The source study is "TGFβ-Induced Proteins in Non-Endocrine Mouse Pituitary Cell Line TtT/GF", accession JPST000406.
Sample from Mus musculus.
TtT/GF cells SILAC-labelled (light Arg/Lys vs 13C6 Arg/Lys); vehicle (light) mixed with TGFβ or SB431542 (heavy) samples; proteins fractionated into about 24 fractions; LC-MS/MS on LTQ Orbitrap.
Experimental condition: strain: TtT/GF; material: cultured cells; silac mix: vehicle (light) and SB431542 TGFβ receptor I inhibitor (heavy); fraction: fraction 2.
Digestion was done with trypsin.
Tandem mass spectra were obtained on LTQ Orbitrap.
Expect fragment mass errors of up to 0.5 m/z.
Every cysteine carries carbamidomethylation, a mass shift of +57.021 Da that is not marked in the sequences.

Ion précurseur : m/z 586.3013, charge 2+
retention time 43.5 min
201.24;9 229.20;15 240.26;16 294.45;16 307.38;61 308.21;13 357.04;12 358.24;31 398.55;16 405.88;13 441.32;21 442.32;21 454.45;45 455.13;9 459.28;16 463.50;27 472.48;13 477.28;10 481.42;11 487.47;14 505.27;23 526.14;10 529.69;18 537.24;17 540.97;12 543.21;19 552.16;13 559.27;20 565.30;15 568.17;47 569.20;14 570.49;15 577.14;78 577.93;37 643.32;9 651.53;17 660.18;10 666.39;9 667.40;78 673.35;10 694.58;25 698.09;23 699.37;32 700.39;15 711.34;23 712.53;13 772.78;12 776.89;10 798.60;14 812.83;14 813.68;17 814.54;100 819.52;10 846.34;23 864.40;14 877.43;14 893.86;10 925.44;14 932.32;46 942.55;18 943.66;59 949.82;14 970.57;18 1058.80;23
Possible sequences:
#1 LDEFGEQLSK[+6.0201] (prob. 99%)
Mass error: +1.4 ppm | Matched intensity: 33% | Neutral mass: 1170.588 Da | Order not shown by the fragments: L1-D2, G5-E6, S9-K10
Labelled peaks: 201.24: a2, 229.20: b2, 240.26: y2, 358.24: b3, 472.48: y8^2, 477.28: a4, 481.42: y4, 505.27: b4, 577.14: p-H2O^2, 667.40: y6, 673.35: b6-H2O, 814.54: y7, 819.52: b7, 943.66: y8